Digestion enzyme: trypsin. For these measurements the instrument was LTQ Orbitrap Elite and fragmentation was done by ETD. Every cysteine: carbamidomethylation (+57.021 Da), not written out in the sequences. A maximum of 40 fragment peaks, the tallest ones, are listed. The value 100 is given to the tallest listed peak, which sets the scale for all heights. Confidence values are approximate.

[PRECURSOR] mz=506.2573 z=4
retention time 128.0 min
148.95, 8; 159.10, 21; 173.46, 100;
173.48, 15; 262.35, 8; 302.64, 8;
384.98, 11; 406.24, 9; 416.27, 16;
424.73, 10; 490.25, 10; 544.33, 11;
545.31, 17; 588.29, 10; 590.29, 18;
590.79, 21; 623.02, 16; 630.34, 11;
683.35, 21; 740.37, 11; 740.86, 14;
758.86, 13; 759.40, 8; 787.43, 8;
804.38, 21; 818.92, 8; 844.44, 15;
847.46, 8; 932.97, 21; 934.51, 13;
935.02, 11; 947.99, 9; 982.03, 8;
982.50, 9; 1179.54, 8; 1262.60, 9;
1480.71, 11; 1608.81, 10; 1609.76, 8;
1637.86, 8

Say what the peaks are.
ion	m/z
z1	159.10
z7++	424.73
z8++	490.25
z10++	590.29
z14++	804.38
c3	416.27
c4	545.31
c6	787.43
c7	844.44
c10++	588.29
c11	1262.60
c13	1480.71
c13++	740.86
c14++	818.92
c16++	932.97
z10++ 13C	590.79

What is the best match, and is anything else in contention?
ELREELGEAMSAFRVER, probability 99%

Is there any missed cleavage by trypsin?
Missed sites: 2, after R3 and R14.

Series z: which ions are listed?
z1, z7, z8, z10 and z14.